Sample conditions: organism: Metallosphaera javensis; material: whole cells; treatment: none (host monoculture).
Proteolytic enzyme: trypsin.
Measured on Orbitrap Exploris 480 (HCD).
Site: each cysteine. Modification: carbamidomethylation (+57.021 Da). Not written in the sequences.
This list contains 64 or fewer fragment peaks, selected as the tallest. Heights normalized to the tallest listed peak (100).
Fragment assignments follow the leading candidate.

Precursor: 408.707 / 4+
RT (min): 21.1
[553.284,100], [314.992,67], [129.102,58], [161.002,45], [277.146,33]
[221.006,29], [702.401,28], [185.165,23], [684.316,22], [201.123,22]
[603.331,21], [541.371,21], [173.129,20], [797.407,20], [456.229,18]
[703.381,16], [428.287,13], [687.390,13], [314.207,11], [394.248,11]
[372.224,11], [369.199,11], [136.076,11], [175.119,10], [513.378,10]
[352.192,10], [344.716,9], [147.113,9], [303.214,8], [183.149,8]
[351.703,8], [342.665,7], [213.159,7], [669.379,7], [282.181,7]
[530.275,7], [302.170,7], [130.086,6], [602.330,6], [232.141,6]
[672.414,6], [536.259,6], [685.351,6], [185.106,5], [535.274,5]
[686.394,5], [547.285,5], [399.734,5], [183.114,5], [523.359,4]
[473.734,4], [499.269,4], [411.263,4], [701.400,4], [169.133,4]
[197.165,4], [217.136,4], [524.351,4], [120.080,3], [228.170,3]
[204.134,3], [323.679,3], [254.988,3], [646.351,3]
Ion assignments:
  175.119 y1 +R
  303.214 y2 +K
Top candidate: M[Oxidation]HTDKDLTEELKR - uncertain, 60%
Neutral mass: 1630.799 Da
Looks chimeric with: KVTVIMPSHGR, 3+, precursor 408.90. Ions: b2 228.170, y2 232.141, y3 369.199, b4 428.287, y4 456.229, b5 541.371, y5 553.284, b6 672.414, y7 797.407